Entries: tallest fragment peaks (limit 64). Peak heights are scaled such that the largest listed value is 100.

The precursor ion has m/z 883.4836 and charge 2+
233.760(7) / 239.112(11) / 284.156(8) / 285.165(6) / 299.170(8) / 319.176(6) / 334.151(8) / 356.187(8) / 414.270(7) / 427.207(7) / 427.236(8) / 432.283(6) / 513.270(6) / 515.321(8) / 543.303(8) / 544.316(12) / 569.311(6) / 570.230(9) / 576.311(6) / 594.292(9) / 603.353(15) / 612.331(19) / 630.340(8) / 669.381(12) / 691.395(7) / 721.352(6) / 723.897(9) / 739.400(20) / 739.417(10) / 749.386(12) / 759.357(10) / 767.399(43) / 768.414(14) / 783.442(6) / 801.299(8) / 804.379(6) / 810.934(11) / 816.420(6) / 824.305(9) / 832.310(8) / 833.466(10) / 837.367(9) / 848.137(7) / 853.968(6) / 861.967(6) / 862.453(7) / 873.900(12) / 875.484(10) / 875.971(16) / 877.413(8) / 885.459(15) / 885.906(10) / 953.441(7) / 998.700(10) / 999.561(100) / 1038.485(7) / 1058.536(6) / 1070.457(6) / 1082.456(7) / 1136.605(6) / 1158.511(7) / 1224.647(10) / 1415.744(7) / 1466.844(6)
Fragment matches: y9 (999.561) | y10 +H (1136.605) | y11^2 +S (612.331) | b6 (630.340) | b7 +H (767.399) | y13-H2O^2 (723.897) | b3-H2O (284.156) | b7-H2O (749.386) | a7 (739.400)
Best candidate: TTVQLSHPAAMELVLR
Estimated probability: 60%

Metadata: The sample comes from Homo sapiens. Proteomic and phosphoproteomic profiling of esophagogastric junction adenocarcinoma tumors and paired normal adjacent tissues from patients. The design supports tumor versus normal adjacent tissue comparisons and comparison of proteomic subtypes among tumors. Experimental condition: material: esophagogastric junction tissue. The peptides result from digestion with trypsin. Spectrometer: autoflex.